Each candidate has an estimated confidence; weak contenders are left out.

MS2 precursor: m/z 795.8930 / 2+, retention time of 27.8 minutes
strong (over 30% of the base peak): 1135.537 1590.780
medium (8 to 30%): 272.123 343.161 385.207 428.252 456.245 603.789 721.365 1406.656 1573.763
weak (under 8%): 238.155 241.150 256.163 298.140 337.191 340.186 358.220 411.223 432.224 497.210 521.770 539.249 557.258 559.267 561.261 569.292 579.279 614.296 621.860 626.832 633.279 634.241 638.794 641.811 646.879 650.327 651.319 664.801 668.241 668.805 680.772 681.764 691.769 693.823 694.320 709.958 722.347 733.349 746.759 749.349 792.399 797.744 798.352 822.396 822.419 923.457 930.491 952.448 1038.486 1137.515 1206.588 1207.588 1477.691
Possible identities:
* LAAEAPSETAAFEQR, probability 0.99
Modified residues: none | Calculated mass: 1589.7686 Da | Intensity explained: 73% | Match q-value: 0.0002 | Taxon: Caulobacter vibrioides | Observed mass: 1589.771 Da
Interpreted peaks: [(432.224, "y3"), (579.279, "y4"), (650.327, "y5"), (721.365, "y6"), (822.419, "y7"), (1038.486, "y9"), (1135.537, "y10"), (1206.588, "y11"), (603.789, "y11^2+"), (1406.656, "y13"), (1477.691, "y14"), (256.163, "b3"), (385.207, "b4"), (456.245, "b5"), (559.267, "y10-H2O^2+"), (238.155, "b3-H2O"), (923.457, "b10-H2O"), (428.252, "a5"), (1590.780, "p"), (272.123, "internal AAE"), (298.140, "internal EAP"), (343.161, "internal AAEA"), (557.258, "internal PSETAA")]

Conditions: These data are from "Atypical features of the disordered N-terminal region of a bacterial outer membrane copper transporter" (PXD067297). The sample was prepared from Caulobacter vibrioides NA1000. Recorded for this sample: strain: NA1000; medium: PYE. Proteolytic enzyme: trypsin. Data were collected on timsTOF Pro.